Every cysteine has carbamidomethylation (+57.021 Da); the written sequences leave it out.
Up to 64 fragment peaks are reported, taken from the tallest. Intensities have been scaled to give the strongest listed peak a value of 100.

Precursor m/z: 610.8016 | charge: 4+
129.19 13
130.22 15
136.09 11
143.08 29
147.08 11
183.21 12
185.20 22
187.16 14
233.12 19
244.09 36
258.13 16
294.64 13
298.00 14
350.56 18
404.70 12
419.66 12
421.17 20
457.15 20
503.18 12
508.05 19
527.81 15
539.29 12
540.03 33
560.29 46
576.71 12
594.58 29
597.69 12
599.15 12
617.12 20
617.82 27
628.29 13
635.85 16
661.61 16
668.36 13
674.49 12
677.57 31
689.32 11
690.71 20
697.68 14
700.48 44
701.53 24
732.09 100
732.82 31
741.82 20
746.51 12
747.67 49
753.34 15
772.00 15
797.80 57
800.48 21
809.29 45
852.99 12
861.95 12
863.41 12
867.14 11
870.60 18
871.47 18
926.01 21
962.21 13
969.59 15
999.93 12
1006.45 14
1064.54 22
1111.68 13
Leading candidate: EAGLDREILAHFQMEPETEPK (very likely, 90%)
Modified residues: none
Calculated monoisotopic mass: 2439.1740 Da
Precursor mass error: +1.3 ppm
Matched intensity: 24%
Bonds covered: 6 of 20
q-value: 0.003
Protein: CTP synthase (pyrG, B7KUU9)
Protein positions: 252-272
Observed mass: 2439.177 Da
What each peak is:
129.19 13 y1-H2O
130.22 15 ?
136.09 11 ?
143.08 29 ?
147.08 11 y1
183.21 12 ?
185.20 22 ?
187.16 14 y3++
233.12 19 ?
244.09 36 y2
258.13 16 b3
294.64 13 ?
298.00 14 ?
350.56 18 ?
404.70 12 ?
419.66 12 ?
421.17 20 ?
457.15 20 ?
503.18 12 ?
508.05 19 ?
527.81 15 ?
539.29 12 ?
540.03 33 ?
560.29 46 ?
576.71 12 ?
594.58 29 ?
597.69 12 ?
599.15 12 ?
617.12 20 ?
617.82 27 ?
628.29 13 ?
635.85 16 ?
661.61 16 ?
668.36 13 ?
674.49 12 ?
677.57 31 ?
689.32 11 ?
690.71 20 ?
697.68 14 ?
700.48 44 y6
701.53 24 y6 13C
732.09 100 b13-H2O++
732.82 31 ?
741.82 20 ?
746.51 12 ?
747.67 49 y19+++
753.34 15 b7-H2O
772.00 15 ?
797.80 57 ?
800.48 21 ?
809.29 45 ?
852.99 12 ?
861.95 12 ?
863.41 12 ?
867.14 11 ?
870.60 18 ?
871.47 18 ?
926.01 21 ?
962.21 13 ?
969.59 15 ?
999.93 12 ?
1006.45 14 ?
1064.54 22 ?
1111.68 13 ?

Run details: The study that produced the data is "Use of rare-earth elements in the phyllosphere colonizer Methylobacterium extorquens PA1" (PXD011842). The biological material was derived from Methylorubrum extorquens PA1. Sample details: strain: PA1; material: bacterial cells. The proteins had been digested by trypsin. For these measurements the instrument was Orbitrap Fusion and fragmentation was done by HCD. The fragment scans are low resolution (about ±0.5 m/z).